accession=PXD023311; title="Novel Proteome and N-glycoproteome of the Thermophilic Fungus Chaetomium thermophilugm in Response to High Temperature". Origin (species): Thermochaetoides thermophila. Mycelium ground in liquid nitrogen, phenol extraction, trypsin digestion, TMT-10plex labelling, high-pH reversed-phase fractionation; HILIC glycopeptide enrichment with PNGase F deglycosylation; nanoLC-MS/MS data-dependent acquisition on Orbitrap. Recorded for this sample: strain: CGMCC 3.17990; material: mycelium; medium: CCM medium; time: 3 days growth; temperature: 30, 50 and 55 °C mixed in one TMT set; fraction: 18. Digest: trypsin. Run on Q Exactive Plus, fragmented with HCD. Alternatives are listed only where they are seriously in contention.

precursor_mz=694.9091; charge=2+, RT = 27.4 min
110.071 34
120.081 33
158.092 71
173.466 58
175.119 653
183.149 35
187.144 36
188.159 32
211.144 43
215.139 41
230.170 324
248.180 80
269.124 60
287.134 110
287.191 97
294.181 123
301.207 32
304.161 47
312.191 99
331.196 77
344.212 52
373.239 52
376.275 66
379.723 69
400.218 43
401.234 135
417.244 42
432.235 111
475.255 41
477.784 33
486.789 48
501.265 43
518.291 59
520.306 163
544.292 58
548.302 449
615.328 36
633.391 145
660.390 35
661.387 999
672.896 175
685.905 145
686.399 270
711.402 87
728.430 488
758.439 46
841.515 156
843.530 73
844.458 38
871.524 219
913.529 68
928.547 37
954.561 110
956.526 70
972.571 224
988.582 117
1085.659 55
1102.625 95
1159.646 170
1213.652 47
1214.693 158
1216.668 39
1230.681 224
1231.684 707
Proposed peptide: [TMT6plex]-GNFLPITIER
Confidence: secure, 99%
Alternative assignments: none found
Theoretical neutral mass: 1387.8026 Da
Explained intensity: 71%
Bond coverage: 9 of 9
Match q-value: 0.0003
Species: Chaetomium thermophilum
Order not fixed by the main ion series: none
Annotated peaks: 120.081 immonium F, 158.092 y_1-NH3, 175.119 y_1, 183.149 internal-LP-CO, 187.144 internal-IT-CO, 211.144 internal-LP, 215.139 internal-IT, 230.170 whole tag, 287.134 y_2-NH3, 287.191 b_1, 294.181 internal-PIT-H2O, 304.161 y_2, 312.191 internal-PIT, 373.239 a_2, 400.218 y_3-NH3, 401.234 b_2, 417.244 y_3, 501.265 y_4-NH3, 518.291 y_4, 520.306 a_3, 548.302 b_3, 633.391 a_4, 661.387 b_4, 685.905 parent-H2O++, 686.399 parent-NH3++, 711.402 y_6-NH3, 728.430 y_6, 758.439 b_5, 841.515 y_7, 843.530 a_6, 871.524 b_6, 954.561 b_7-H2O, 972.571 b_7, 988.582 y_8, 1085.659 b_8, 1102.625 y_9, 1214.693 b_9
Probable second peptide in the scan: [TMT6plex]-AQDAILDAWR (2+), giving 432.235 y_3, 544.292 b_3, 615.328 b_4, 956.526 b_7